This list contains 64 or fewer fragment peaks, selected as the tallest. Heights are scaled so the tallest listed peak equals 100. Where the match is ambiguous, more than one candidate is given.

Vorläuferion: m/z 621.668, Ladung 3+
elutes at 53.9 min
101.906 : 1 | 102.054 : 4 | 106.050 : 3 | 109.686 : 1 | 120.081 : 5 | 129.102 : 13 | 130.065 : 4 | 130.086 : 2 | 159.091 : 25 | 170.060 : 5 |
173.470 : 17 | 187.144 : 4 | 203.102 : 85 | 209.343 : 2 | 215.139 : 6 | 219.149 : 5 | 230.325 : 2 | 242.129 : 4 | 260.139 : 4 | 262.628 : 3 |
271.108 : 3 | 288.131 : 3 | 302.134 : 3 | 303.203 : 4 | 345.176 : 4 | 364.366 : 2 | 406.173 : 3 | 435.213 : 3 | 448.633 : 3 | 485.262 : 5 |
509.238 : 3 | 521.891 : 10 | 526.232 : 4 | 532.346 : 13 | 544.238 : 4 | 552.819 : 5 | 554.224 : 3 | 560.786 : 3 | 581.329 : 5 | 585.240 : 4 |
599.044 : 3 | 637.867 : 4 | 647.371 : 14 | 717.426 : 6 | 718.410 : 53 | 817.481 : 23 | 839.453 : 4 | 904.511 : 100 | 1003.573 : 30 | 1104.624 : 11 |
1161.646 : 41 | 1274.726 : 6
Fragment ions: 904.511 = y9, 718.410 = y7, 1161.646 = y12, 1003.573 = y10, 159.091 = immonium W, 817.481 = y8, 647.371 = y6, 532.346 = y5, 129.102 = y1-H2O, 1104.624 = y11, 1274.726 = y13, 552.819 = y11++, 581.329 = y12++, 637.867 = y13++, 260.139 = a2, 345.176 = int. DTK, 303.203 = y3, 288.131 = b2, 302.134 = int. DSV, 130.086 = y1-NH3
Plausible peptides:
  WTDSVLGTVSVADTKGVK [99%]
Chemical formula: C82H135N21O28 | Calculated monoisotopic mass: 1861.9785 Da | Bond coverage: 11 of 17 | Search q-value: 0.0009 | Protein: Low-density lipoprotein receptor (LDLR, P01130) | Position in protein: 490-507 | Residues the ladder does not order: W1-T2, D3-V5, T14-K15, G16-K18

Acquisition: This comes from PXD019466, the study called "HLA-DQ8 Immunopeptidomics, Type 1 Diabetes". Sample species: Homo sapiens. Sample conditions: material: B lymphoblastoid cells (EBV-transformed), HLA-DQ8 immunopurified peptides; extract: anti-HLA-DQ immunoaffinity, acid elution. Peptides analyzed as is, no protease digest. Analysis was carried out on Orbitrap Fusion.